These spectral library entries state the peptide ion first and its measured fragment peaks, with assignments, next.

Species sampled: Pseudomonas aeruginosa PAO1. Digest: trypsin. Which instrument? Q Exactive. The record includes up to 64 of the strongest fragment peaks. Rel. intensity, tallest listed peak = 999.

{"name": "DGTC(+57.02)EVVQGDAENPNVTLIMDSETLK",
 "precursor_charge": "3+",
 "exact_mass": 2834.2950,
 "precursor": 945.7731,
 "mz_array": [210.024, 212.102, 215.139, 244.092, 260.196, 274.102, 283.175, 290.080, 311.170, 361.243, 377.181, 389.149, 394.206, 412.217, 416.124, 454.156, 472.168, 487.178, 490.283, 501.195, 545.165, 563.175, 564.186, 577.318, 598.210, 615.240, 644.228, 662.244, 692.344, 714.304, 730.885, 731.387, 740.859, 743.305, 761.310, 823.384, 826.343, 889.368, 908.376, 936.467, 965.944, 1049.552, 1061.410, 1065.503, 1147.077, 1150.601, 1155.588, 1156.075, 1191.587, 1243.489, 1249.662, 1250.669, 1261.506, 1336.640, 1358.524, 1363.709, 1375.547, 1376.546, 1443.741, 1460.754, 1461.766, 1480.704, 1513.766, 1575.784],
 "intensity_array": [186, 512, 115, 49, 98, 81, 78, 124, 178, 173, 88, 156, 182, 50, 82, 41, 46, 71, 89, 87, 159, 229, 86, 261, 92, 111, 213, 432, 307, 109, 85, 128, 48, 178, 328, 753, 91, 161, 95, 999, 42, 530, 42, 81, 44, 891, 134, 504, 46, 41, 199, 242, 105, 153, 41, 83, 105, 112, 105, 357, 390, 79, 48, 103],
 "ann": ["", "int(NP)", "int(TL)", "int(EN)", "y2", "b3", "", "int(C(+57.02)E)", "int(PNV)", "y3", "", "int(C(+57.02)EV)", "", "int(PNVT)", "b4-H2O", "", "", "", "y4", "", "b5-H2O", "b5", "", "y5", "", "", "b6-H2O", "b6", "y6", "", "y13^2", "y13^2+i", "", "b7-H2O", "b7", "y7", "", "b8", "", "y8", "", "y9", "b10", "", "", "y10", "", "", "", "b12-H2O", "y11", "y11+i", "b12", "", "", "y12", "b13", "b13+i", "y13-NH3", "y13", "y13+i", "", "", ""]}
Estimated probability: 0.99